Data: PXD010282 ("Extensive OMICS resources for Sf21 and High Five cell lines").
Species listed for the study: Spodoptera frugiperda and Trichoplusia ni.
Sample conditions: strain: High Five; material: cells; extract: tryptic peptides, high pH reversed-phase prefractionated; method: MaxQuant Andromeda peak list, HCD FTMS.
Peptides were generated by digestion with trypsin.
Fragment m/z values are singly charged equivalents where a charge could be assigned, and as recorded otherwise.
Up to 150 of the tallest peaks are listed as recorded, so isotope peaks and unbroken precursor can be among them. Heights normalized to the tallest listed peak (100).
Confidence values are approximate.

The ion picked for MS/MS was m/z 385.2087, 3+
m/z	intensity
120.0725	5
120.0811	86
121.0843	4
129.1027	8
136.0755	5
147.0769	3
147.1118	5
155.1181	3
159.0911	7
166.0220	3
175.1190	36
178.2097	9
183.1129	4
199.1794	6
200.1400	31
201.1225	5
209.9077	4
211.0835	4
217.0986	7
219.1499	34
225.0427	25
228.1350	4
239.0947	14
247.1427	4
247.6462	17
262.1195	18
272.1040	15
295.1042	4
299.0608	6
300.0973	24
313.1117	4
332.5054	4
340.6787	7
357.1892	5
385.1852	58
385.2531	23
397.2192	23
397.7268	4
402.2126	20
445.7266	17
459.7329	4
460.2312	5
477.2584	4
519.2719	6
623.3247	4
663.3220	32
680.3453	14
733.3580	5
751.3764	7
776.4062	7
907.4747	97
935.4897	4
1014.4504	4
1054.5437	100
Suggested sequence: VFNLGEYRR
Match probability: 99%
Chemical formula: C52H80N16O14
Calculated monoisotopic mass: 1152.6040 Da
Backbone bonds with an ion: 7 of 8
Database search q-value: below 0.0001
Observed mass: 1152.604 Da
Stretches of unproven order: Y7-R8
Peaks accounted for:
  1054.54 y(8)
  907.47 y(7)
  120.08 imm. F
  175.12 y(1)
  219.15 a(2)
  663.32 y(5)-NH3
  200.14 NL-CO internal
  397.22 y(6)++
  262.12 FN internal
  247.65 y(3)++
  445.73 y(7)-NH3++
  680.35 y(5)
  340.68 y(5)++
  776.41 y(6)-NH3
  136.08 imm. Y
  247.14 b(2)
  477.26 y(3)-NH3
  623.32 y(4)
  228.14 NL internal
  121.08 imm. F 13C